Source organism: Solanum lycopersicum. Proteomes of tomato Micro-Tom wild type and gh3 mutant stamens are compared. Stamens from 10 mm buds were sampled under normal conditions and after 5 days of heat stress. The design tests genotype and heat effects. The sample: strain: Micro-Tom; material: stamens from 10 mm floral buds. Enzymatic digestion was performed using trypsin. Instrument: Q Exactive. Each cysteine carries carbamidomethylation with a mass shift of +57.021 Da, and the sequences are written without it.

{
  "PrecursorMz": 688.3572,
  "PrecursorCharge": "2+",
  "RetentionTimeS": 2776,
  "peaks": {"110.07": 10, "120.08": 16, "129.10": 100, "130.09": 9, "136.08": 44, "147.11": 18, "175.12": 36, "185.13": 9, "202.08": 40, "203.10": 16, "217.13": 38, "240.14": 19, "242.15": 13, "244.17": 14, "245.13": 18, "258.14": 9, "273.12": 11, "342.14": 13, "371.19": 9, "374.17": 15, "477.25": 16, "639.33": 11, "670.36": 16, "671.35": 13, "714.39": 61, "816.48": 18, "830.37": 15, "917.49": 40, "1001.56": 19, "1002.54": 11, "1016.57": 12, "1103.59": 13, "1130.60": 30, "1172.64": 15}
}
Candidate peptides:
* NSASVGGNLVMAQK (confidence 90%)
Modifications: none
Elemental formula: C56H98N18O20S
Monoisotopic mass: 1374.6925 Da
Precursor error: +5.3 ppm
Intensity explained: 40%
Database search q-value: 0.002
Precursor neutral mass: 1374.700 Da
Residues whose order the peaks leave open: N1-S2, G6-V10, M11-Q13
Fragment matches:
y1 +K	147.11
y4 +MAQ	477.25
y9	917.49
y10 +V	1016.57
y11 +S	1103.59
b2 +NS	202.08
b3 +A	273.12
y1-H2O	129.10
y1-NH3	130.09
y2-NH3	258.14
b4-H2O	342.14
a3	245.13